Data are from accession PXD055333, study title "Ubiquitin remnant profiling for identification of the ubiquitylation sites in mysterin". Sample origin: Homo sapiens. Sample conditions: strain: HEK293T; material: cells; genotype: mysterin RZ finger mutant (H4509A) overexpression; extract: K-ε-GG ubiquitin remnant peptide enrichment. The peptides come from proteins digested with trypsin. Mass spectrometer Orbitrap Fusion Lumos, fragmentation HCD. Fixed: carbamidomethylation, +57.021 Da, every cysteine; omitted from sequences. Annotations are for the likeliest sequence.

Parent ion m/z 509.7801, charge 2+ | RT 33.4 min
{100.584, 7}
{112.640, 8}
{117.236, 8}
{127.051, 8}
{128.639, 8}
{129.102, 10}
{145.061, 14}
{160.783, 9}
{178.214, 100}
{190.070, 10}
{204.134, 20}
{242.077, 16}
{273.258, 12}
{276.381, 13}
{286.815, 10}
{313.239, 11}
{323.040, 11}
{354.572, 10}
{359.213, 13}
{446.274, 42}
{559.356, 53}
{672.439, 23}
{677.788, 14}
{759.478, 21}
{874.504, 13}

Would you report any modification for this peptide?
The answer is yes: a diglycine remnant of ubiquitin on K7.

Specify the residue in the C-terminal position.
Lysine [K].

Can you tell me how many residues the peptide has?
9 residues.

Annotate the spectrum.
y4 = 559.356, y3 = 446.274, y5 = 672.439, y6 = 759.478, y2 = 204.134, b3-H2O = 242.077, b2 = 145.061, y7 = 874.504, y1-H2O = 129.102, b2-H2O = 127.051

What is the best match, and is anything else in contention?
GSDSLIK[GG]GK (99%)